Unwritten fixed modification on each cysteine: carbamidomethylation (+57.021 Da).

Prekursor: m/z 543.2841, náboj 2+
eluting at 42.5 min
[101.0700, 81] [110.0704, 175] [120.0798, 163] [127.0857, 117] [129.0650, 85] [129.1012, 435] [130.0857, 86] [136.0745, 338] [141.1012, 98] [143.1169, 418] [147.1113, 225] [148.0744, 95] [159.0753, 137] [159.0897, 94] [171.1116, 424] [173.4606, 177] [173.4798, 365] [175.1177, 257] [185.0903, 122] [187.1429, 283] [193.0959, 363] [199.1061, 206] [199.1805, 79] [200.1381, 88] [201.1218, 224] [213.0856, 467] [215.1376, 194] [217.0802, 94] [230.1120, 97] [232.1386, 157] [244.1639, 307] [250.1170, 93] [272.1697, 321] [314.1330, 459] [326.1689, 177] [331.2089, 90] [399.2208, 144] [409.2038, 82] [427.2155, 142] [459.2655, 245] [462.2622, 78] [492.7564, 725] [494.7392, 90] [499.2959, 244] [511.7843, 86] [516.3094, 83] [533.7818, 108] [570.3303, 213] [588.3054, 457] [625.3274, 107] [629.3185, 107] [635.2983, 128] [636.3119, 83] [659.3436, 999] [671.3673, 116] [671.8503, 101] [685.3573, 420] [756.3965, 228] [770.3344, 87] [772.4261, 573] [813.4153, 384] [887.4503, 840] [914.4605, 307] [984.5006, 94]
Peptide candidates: {"TPDLAEQVGR": "99%"}
Modifications: none | Matched intensity: 41% | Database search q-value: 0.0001 | Measured neutral mass: 1084.554 Da
Explained peaks:
[101.0700, 81][Q immonium] [110.0704, 175][?] [120.0798, 163][?] [127.0857, 117][?] [129.0650, 85][?] [129.1012, 435][?] [130.0857, 86][?] [136.0745, 338][?] [141.1012, 98][?] [143.1169, 418][?] [147.1113, 225][?] [148.0744, 95][?] [159.0753, 137][?] [159.0897, 94][?] [171.1116, 424][a2] [173.4606, 177][?] [173.4798, 365][?] [175.1177, 257][y1] [185.0903, 122][?] [187.1429, 283][?] [193.0959, 363][?] [199.1061, 206][b2] [199.1805, 79][?] [200.1381, 88][?] [201.1218, 224][?] [213.0856, 467][?] [215.1376, 194][?] [217.0802, 94][?] [230.1120, 97][?] [232.1386, 157][y2] [244.1639, 307][?] [250.1170, 93][?] [272.1697, 321][?] [314.1330, 459][b3] [326.1689, 177][int PDL] [331.2089, 90][y3] [399.2208, 144][a4] [409.2038, 82][b4-18] [427.2155, 142][b4] [459.2655, 245][y4] [462.2622, 78][?] [492.7564, 725][y9^2+] [494.7392, 90][?] [499.2959, 244][?] [511.7843, 86][?] [516.3094, 83][?] [533.7818, 108][?] [570.3303, 213][?] [588.3054, 457][y5] [625.3274, 107][?] [629.3185, 107][?] [635.2983, 128][?] [636.3119, 83][?] [659.3436, 999][y6] [671.3673, 116][?] [671.8503, 101][?] [685.3573, 420][?] [756.3965, 228][?] [770.3344, 87][?] [772.4261, 573][y7] [813.4153, 384][?] [887.4503, 840][y8] [914.4605, 307][?] [984.5006, 94][y9]
Probable second peptide in the scan: GLTGADANIPR, 2+, precursor 542.79. Ions: y2 272.1697, y4 499.2959, y5 570.3303, y6 685.3573, y7 756.3965, y8 813.4153, y9 914.4605

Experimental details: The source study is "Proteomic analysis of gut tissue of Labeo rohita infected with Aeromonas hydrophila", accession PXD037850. organism=Labeo rohita. SDS lysis, FASP trypsin digestion, C18 tip cleanup; 1 ug peptides on Easy-nLC 1200 with Orbitrap Fusion, 120 min gradient, DDA, label-free quantification. Sample conditions: material: intestine tissue; treatment: vehicle (PBS injection); time: 48 hours post infection. The peptides result from digestion with trypsin. Recorded with HCD fragmentation (instrument: Orbitrap Fusion).